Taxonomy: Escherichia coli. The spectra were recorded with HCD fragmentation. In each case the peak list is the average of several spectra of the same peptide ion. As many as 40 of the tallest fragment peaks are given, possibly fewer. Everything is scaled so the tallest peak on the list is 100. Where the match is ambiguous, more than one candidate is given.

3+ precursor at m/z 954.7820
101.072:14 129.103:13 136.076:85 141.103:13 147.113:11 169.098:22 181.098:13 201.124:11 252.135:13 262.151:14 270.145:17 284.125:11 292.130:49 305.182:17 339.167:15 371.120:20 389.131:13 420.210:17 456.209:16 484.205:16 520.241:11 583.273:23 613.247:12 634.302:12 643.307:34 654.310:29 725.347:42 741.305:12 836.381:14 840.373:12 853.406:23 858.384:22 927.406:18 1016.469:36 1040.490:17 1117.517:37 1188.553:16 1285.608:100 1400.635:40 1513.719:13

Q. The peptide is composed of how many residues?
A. Residue count: 27.

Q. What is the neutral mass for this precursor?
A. 2861.324 Da, from (m/z − 1.00728) × 3.

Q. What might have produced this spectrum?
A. EGSDIEAGVSLYQIDPATYQAAYDSAK
Chance of being right: 99%
Other candidates: none found

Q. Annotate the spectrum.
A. 101.072 = imm(Q) | 129.103 = y1-H2O | 136.076 = imm(Y) | 141.103 = int PA-CO | 147.113 = y1 | 169.098 = int PA | 201.124 = y2-NH3 | 252.135 = int PAT-H2O | 270.145 = int PAT | 284.125 = int DPA | 292.130 = int YQ | 305.182 = y3 | 371.120 = b4-H2O | 389.131 = b4 | 420.210 = y4 | 484.205 = b5-H2O | 520.241 = int YQID | 583.273 = y5 | 613.247 = b6-H2O | 634.302 = y12-H2O++ | 643.307 = y12++ | 654.310 = y6 | 725.347 = y7 | 741.305 = b8-H2O | 836.381 = y8-NH3 | 840.373 = b9-H2O | 853.406 = y8 | 858.384 = b9 | 927.406 = b10-H2O | 1016.469 = y9 | 1040.490 = b11-H2O | 1117.517 = y10 | 1188.553 = y11 | 1285.608 = y12 | 1400.635 = y13 | 1513.719 = y14

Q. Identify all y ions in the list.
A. y1, y3, y4, y5, y6, y7, y8, y9, y10, y11, y12, y13 and y14.

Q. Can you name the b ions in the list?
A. b4 and b9.

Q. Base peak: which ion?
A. m/z 1285.608 is labelled y12, which refers to the last 12 residues (PATYQAAYDSAK), charge 1+.